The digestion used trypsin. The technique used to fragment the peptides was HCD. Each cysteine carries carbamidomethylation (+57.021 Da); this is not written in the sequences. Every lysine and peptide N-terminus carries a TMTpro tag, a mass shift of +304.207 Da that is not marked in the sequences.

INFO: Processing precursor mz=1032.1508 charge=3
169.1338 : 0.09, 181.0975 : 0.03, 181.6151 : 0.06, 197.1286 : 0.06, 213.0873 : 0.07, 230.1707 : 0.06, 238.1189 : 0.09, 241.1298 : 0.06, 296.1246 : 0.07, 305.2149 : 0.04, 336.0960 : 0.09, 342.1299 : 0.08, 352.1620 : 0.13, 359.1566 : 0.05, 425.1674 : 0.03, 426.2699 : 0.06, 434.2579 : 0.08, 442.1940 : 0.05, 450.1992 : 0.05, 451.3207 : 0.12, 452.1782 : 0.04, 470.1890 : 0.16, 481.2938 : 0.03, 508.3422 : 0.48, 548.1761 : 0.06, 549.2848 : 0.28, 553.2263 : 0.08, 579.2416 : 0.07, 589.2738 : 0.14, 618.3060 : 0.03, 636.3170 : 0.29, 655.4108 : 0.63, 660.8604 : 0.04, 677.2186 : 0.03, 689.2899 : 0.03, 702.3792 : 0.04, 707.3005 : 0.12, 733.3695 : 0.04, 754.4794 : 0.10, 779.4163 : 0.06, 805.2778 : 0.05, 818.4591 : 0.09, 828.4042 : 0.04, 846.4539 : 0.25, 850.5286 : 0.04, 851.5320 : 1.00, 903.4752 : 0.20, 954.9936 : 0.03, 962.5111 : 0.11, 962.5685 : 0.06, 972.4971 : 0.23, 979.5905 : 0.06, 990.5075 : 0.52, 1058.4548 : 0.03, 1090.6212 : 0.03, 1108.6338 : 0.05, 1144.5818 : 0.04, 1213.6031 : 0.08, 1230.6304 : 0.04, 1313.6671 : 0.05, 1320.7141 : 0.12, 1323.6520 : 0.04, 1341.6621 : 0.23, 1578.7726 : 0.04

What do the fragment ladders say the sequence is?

At charge 3+, a precursor m/z of 1032.1508 gives a neutral mass of 3093.431 Da.

y series, read from the C-terminus, starting from water plus a proton (19.018):
y1 451.3207: +432.3029 = K(+304.21)
y2 508.3422: +57.0215 = G
y3 655.4108: +147.0686 = F
y4 754.4794: +99.0686 = V
y5 851.5320: +97.0526 = P
y6 979.5905: +128.0585 = Q
y7 1108.6338: +129.0433 = E
y9 1320.7141: +212.0803 = a gap that may be D + P (this step gives no order)
Going from the last y ion to the whole peptide (MH+): 1773.72 = a gap of unknown composition

b ladder from the N-terminus, baseline proton = 1.007:
b1 434.2579: +433.2506 = E with the terminal +304.21
b2 549.2848: +115.0269 = D
b3 636.3170: +87.0322 = S
b4 733.3695: +97.0525 = P
b5 846.4539: +113.0844 = L/I
b6 903.4752: +57.0213 = G
b7 990.5075: +87.0323 = S
b9 1144.5818: +154.0743 = a gap that may be G + P (this step gives no order)

Joining the ladders at b 1144.5818 and y 1320.7141: 630.15 = a gap of unknown composition

Reading, N- to C-terminus: EDSPLGS(154.0743 Da)(630.15 Da)(212.0803 Da)EQPVFGK (unresolved stretches are given as masses). Read L as L or I.

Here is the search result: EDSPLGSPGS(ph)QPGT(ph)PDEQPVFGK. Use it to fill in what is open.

154.0743 = PG (calculated 154.074)
630.15 = S(ph)QPGT(ph) (calculated 630.145)
212.0803 = PD (calculated 212.080)
Whole peptide: calculated 3093.423 Da, measured 3093.431.

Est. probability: 99%
Ion assignments: internal PV-CO at 169.1338, internal PV at 197.1286, internal PD at 213.0873, whole tag at 305.2149, internal PGT(ph) at 336.0960, internal PDE at 342.1299, y5 2+ at 426.2699, b1 at 434.2579, y1 at 451.3207, internal PDEQ at 470.1890, y2 at 508.3422, internal PGT(ph)PD at 548.1761, b2 at 549.2848, b3-H2O at 618.3060, b3 at 636.3170, y3 at 655.4108, y9 2+ at 660.8604, internal PGT(ph)PDE at 677.2186, y10-H3PO4 2+ at 702.3792, b4 at 733.3695, y4 at 754.4794, y12-H3PO4 2+ at 779.4163, a5 at 818.4591, y12 2+ at 828.4042, b5 at 846.4539, y5 at 851.5320, b6 at 903.4752, a7 at 962.5111, y6-NH3 at 962.5685, b7-H2O at 972.4971, y6 at 979.5905, b7 at 990.5075, y7-H2O at 1090.6212, y7 at 1108.6338, b9 at 1144.5818, b10-H3PO4 at 1213.6031, y9 at 1320.7141, b11-H3PO4 at 1341.6621